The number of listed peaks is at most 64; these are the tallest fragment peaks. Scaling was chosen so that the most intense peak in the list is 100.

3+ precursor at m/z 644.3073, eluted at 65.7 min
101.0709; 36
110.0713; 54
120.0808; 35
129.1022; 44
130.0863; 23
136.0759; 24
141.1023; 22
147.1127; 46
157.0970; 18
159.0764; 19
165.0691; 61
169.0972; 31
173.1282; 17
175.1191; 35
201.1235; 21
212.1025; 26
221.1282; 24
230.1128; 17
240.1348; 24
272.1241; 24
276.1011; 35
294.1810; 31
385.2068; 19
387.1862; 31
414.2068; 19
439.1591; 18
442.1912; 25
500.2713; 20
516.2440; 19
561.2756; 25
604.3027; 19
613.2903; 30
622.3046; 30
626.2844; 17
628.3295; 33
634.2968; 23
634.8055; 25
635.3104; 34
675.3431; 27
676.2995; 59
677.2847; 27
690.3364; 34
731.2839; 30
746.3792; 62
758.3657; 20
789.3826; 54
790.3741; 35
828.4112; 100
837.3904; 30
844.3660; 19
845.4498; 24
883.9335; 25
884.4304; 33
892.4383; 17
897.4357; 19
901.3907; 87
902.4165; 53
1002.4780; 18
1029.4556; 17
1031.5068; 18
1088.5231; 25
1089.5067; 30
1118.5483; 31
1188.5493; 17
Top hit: M(+15.99)QYLSDRELHNAYFK - 0.90
PTMs: oxidation on M1
Formula: C86H127N23O26S
Share of listed intensity explained: 30%
Neutral mass: 1929.900 Da
Order not shown by the fragments: S5-Y13
Labelled peaks: 101.07 (imm. Q), 110.07 (imm. H), 120.08 (imm. F), 129.10 (y1-H2O), 130.09 (y1-NH3), 136.08 (imm. Y), 147.11 (y1), 212.10 (b2-CH4SO), 276.10 (b2), 294.18 (y2), 439.16 (b3), 690.34 (y11++), 828.41 (y13++), 883.93 (y14-NH3++), 884.43 (y14-NH3++ isotope), 892.44 (y14++)

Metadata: Cleaved with trypsin. For these measurements the instrument was Orbitrap Exploris 480 and fragmentation was done by HCD.